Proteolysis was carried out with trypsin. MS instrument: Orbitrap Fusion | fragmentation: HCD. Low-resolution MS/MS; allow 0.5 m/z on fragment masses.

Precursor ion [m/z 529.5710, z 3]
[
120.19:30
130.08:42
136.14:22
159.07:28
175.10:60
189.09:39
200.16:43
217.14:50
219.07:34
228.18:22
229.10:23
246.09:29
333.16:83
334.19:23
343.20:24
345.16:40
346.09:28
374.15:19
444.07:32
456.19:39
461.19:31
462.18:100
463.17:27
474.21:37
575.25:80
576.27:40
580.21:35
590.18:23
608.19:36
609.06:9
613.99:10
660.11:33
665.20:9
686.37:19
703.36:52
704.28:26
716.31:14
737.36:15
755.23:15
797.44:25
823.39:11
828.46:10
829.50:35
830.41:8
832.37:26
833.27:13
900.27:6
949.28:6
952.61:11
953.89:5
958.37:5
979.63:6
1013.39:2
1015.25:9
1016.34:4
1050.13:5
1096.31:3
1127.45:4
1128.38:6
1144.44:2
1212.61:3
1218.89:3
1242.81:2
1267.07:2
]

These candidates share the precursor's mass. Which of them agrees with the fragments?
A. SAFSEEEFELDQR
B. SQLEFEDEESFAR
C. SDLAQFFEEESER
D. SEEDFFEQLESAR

D
Matched b and y ions by option: 3 for A, 4 for B, 2 for C and 13 for D.

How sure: 0.99
Ion assignments: 175.10 y1, 246.09 y2, 333.16 y3, 462.18 y4, 575.25 y5, 703.36 y6, 832.37 y7, 979.63 y8, 217.14 b2, 461.19 b4, 608.19 b5, 755.23 b6, 228.18 y2-H2O, 229.10 y2-NH3, 343.20 y6-H2O++, 590.18 b5-H2O, 189.09 a2, 580.21 a5, 120.19 Imm-F, 463.17 y4 M+1, 576.27 y5 M+1, 609.06 b5 M+1, 704.28 y6 M+1, 833.27 y7 M+1